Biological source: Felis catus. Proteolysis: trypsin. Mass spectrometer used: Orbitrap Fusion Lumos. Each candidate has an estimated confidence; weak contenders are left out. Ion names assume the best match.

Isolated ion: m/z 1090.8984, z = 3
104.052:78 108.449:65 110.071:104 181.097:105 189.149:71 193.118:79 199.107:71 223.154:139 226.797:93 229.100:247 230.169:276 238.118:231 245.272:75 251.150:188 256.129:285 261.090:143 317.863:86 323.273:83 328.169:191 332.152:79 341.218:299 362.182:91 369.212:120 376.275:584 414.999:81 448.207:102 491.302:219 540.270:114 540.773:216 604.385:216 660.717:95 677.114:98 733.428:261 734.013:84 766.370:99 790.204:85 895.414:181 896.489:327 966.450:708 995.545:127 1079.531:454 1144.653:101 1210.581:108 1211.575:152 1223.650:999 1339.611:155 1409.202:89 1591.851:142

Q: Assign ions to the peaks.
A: {"376.275": "y1 +K[TMT6plex]", "491.302": "y2 +D", "604.385": "y3 +L", "733.428": "y4 +E", "896.489": "y5 +Y", "995.545": "y6 +V", "1223.650": "y8 +PM", "1591.851": "y12", "251.150": "b2 +HL", "766.370": "b7", "895.414": "b8 +E", "448.207": "b8++", "966.450": "b9 +A", "1079.531": "b10 +I", "540.270": "b10++", "1210.581": "b11 +M", "1339.611": "b12 +E", "362.182": "b3-H2O", "223.154": "a2", "181.097": "int. PT-H2O", "199.107": "int. PT", "229.100": "int. PM", "238.118": "int. PTG-H2O", "256.129": "int. PTG", "261.090": "int. ME", "328.169": "int. PMV", "341.218": "int. LNL", "369.212": "int. LPTG", "104.052": "Imm-M", "110.071": "Imm-H", "230.169": "intact tag", "1211.575": "b11 M+1"}

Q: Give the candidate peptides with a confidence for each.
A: HLEGLSEEAIMELNLPTGIPMVYELDK[TMT6plex] (confidence 99%)

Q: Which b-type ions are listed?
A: b2, b7, b8, b9, b10, b11 and b12.

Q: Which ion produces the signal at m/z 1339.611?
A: m/z 1339.611 is due to b12, that is, the first 12 residues (HLEGLSEEAIME), charge 1+.

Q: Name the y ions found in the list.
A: y1, y2, y3, y4, y5, y6, y8 and y12.

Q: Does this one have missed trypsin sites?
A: Zero missed sites.